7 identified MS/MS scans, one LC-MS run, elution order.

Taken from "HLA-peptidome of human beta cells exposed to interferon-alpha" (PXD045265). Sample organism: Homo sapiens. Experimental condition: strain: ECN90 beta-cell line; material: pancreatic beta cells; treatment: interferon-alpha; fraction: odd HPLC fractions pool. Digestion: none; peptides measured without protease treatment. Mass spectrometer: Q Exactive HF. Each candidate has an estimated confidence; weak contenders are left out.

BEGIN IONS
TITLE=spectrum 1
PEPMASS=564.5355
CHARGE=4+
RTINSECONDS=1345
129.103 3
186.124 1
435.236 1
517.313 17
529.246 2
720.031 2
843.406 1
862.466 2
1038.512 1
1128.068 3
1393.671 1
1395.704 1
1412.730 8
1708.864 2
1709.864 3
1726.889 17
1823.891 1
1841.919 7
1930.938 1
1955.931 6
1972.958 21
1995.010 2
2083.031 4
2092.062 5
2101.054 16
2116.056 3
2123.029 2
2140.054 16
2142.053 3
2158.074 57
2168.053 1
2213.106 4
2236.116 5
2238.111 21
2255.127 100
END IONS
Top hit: PGKMDKGEHRQERRDRPY, probability 90%
Formula: C93H151N35O29S
Calculated monoisotopic mass: 2254.1138 Da
Protein's organism: Homo sapiens
Precursor neutral mass: 2254.113 Da
Assigned peaks: 186.124: GK internal | 435.236: y(3) | 529.246: b(5) | 720.031: y(17)+++ | 843.406: b(8) | 862.466: y(6) | 1128.068: precursor++ | 1393.671: b(12) | 1395.704: y(10)-NH3 | 1412.730: y(10) | 1709.864: y(13)-NH3 | 1726.889: y(13) | 1823.891: y(14)-H2O | 1841.919: y(14) | 1955.931: y(15)-NH3 | 1972.958: y(15) | 2083.031: y(16)-H2O | 2101.054: y(16) | 2140.054: y(17)-H2O | 2158.074: y(17) | 2255.127: precursor

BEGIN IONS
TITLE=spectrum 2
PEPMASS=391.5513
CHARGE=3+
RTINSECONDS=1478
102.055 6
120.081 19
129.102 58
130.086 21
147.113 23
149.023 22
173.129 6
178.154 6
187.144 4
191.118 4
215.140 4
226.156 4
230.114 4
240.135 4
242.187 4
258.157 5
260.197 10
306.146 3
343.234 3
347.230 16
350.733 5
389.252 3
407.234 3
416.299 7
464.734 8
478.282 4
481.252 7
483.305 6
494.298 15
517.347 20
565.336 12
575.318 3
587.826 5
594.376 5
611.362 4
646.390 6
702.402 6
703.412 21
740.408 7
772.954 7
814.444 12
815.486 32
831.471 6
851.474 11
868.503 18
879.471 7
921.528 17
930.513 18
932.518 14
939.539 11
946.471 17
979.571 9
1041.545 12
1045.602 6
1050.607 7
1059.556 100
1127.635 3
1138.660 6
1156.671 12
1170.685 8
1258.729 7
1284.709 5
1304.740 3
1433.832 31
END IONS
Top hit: IEDDRQRKI, probability 99%
Formula: C48H85N17O17
Calculated monoisotopic mass: 1171.6309 Da
Protein's organism: Homo sapiens
Precursor neutral mass: 1171.632 Da
Assigned peaks: 102.055: immonium E | 215.140: a(2) | 242.187: y(2)-H2O | 260.197: y(2) | 306.146: b(5)-H2O++ | 350.733: y(5)++ | 416.299: y(3) | 815.486: y(6) | 930.513: y(7) | 1041.545: b(8) | 1059.556: y(8)

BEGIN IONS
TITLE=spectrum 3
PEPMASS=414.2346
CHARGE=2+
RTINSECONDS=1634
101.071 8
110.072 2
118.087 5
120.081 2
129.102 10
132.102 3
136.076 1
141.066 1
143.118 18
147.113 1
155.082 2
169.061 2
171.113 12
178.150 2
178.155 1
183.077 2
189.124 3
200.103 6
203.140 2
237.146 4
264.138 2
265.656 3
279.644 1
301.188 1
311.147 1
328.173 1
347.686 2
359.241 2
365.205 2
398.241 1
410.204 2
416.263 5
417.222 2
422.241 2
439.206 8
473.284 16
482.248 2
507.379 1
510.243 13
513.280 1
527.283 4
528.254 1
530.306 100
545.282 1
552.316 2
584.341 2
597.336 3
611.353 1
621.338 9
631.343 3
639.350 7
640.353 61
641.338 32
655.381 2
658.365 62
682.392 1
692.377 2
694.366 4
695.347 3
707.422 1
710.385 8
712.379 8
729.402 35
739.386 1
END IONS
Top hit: KTAPPGSAV, probability 90%
Formula: C36H62N10O12
Calculated monoisotopic mass: 826.4549 Da
Protein's organism: Homo sapiens
Precursor neutral mass: 826.455 Da
Assigned peaks: 118.087: y(1) | 171.113: y(2)-H2O | 189.124: y(2) | 301.188: b(3) | 398.241: b(4) | 527.283: y(6) | 552.316: b(6) | 611.353: a(7) | 621.338: b(7)-H2O | 639.350: b(7) | 682.392: a(8) | 692.377: b(8)-H2O | 710.385: b(8)

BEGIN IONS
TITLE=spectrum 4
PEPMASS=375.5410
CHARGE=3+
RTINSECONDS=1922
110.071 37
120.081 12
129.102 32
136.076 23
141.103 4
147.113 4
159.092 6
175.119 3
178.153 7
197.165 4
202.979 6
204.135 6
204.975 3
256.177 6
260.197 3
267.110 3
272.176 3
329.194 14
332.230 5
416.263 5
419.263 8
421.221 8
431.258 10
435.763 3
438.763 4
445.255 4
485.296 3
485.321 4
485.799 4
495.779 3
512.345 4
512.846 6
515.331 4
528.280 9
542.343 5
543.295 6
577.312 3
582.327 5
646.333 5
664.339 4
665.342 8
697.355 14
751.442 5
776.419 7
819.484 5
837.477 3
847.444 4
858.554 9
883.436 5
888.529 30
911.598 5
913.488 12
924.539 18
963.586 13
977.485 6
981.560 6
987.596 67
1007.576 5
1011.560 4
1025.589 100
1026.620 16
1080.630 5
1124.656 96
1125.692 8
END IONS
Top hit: KLWDYSKGK, probability 90%
Formula: C53H81N13O14
Calculated monoisotopic mass: 1123.6026 Da
Protein's organism: Homo sapiens
Precursor neutral mass: 1123.601 Da
Assigned peaks: 129.102: y(1)-H2O | 136.076: immonium Y | 147.113: y(1) | 159.092: immonium W | 204.135: y(2) | 332.230: y(3) | 419.263: y(4) | 543.295: b(4) | 582.327: y(5) | 697.355: y(6) | 883.436: y(7)

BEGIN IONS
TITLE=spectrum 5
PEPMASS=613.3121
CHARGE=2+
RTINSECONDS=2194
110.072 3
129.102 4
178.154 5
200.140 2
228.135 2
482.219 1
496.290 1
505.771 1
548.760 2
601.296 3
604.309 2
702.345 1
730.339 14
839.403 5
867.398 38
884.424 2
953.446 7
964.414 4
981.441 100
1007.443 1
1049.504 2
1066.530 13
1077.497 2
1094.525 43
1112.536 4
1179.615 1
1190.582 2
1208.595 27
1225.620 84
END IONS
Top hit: REVSEEHNLL, probability 99%
Formula: C51H84N16O19
Calculated monoisotopic mass: 1224.6099 Da
Protein's organism: Homo sapiens
Precursor neutral mass: 1224.610 Da
Assigned peaks: 110.072: immonium H | 200.140: NL-CO internal | 228.135: NL internal | 482.219: b(8)-H2O++ | 496.290: y(4) | 601.296: b(5) | 604.309: precursor-H2O++ | 702.345: a(6) | 730.339: b(6) | 839.403: a(7) | 867.398: b(7) | 953.446: a(8) | 964.414: b(8)-NH3 | 981.441: b(8) | 1066.530: a(9) | 1077.497: b(9)-NH3 | 1094.525: b(9) | 1225.620: precursor

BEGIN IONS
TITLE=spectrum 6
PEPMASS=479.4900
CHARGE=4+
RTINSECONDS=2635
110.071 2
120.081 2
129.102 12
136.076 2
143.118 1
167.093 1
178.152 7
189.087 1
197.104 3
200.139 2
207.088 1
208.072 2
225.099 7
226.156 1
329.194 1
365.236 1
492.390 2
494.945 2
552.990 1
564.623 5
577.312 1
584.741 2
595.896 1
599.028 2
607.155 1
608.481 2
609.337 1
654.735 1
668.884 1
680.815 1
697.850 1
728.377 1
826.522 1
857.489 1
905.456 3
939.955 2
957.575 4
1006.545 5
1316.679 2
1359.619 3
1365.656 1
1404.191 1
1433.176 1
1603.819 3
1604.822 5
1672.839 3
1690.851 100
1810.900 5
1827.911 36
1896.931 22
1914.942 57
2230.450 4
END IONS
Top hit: SHSMRYFFTSVSRPGR, probability 90%
Formula: C84H127N27O23S
Calculated monoisotopic mass: 1913.9319 Da
Protein's organism: Homo sapiens
Precursor neutral mass: 1913.931 Da
Assigned peaks: 110.071: immonium H | 120.081: immonium F | 136.076: immonium Y | 189.087: TS internal | 197.104: a(2) | 207.088: b(2)-H2O | 225.099: b(2) | 329.194: y(3) | 577.312: y(10)++ | 728.377: y(12)-NH3++ | 905.456: y(15)-H2O++ | 1006.545: y(9) | 1316.679: y(11) | 1603.819: y(13) | 1604.822: y(13) M+1 | 1672.839: y(14)-H2O | 1690.851: y(14) | 1810.900: y(15)-NH3 | 1827.911: y(15) | 1914.942: precursor

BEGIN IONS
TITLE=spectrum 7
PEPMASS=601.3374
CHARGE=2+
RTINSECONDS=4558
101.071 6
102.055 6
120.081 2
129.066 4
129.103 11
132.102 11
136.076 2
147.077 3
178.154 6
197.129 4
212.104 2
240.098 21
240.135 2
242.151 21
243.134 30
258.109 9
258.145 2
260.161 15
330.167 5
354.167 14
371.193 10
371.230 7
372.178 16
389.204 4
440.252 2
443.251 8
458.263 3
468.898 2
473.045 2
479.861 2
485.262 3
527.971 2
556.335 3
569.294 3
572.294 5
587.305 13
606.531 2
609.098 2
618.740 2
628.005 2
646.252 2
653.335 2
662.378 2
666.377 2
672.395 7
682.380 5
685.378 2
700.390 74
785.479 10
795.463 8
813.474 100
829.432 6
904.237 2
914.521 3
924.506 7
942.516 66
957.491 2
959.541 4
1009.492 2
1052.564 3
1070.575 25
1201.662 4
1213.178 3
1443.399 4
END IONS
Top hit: KELSELIEQL, probability 99%
Formula: C53H92N12O19
Calculated monoisotopic mass: 1200.6602 Da
Protein's organism: Homo sapiens
Precursor neutral mass: 1200.660 Da
Assigned peaks: 101.071: immonium Q | 102.055: immonium E | 132.102: y(1) | 240.098: EQ-H2O internal | 240.135: b(2)-H2O | 242.151: y(2)-H2O | 243.134: y(2)-NH3 | 258.109: EQ internal | 258.145: b(2) | 260.161: y(2) | 330.167: ELS internal | 371.193: y(3)-H2O | 371.230: b(3) | 372.178: y(3)-NH3 | 389.204: y(3) | 440.252: b(4)-H2O | 443.251: LSEL internal | 458.263: b(4) | 485.262: y(4)-NH3 | 569.294: b(5)-H2O | 587.305: b(5) | 672.395: a(6) | 682.380: b(6)-H2O | 700.390: b(6) | 785.479: a(7) | 795.463: b(7)-H2O | 813.474: b(7) | 914.521: a(8) | 924.506: b(8)-H2O | 942.516: b(8) | 1052.564: b(9)-H2O | 1070.575: b(9)